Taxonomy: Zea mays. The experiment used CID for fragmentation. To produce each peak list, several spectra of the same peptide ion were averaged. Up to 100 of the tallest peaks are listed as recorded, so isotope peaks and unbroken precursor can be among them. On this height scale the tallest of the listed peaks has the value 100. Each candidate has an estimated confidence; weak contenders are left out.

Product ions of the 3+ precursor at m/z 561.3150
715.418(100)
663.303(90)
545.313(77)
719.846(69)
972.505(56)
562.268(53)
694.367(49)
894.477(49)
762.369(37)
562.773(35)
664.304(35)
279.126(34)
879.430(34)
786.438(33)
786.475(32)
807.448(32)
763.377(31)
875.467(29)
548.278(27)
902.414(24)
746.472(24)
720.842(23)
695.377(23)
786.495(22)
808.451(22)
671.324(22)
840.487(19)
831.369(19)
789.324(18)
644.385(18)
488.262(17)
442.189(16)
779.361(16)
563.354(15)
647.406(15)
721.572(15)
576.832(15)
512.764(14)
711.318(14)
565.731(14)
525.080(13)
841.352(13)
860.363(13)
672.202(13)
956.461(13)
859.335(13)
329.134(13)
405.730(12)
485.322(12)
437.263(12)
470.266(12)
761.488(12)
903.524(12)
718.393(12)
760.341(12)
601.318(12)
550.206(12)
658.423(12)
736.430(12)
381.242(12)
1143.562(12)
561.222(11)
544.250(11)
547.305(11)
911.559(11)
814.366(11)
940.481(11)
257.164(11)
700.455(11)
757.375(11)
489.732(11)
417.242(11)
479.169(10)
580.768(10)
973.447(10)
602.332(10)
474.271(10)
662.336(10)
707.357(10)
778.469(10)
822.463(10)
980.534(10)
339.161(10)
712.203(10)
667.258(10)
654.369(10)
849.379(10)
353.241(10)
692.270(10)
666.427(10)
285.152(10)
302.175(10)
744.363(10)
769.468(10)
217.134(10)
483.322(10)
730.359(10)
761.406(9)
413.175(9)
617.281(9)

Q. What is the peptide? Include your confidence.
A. GLNIIQAPLVDMEIR
Confidence: 99%

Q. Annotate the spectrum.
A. 285.152 (b3); 417.242 (y3); 548.278 (y4); 663.303 (y5); 664.304 (y5 iso1); 744.363 (y6-H2O); 762.369 (y6); 763.377 (y6 iso1); 807.448 (b8); 808.451 (b8 iso1); 875.467 (y7); 903.524 (b9-NH3); 972.505 (y8)

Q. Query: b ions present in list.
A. b3 and b8.

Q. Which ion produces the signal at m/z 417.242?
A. It is y3 at m/z 417.242: the last 3 residues (EIR), charge 1+.

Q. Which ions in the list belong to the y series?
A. y3, y4, y5, y6, y7 and y8.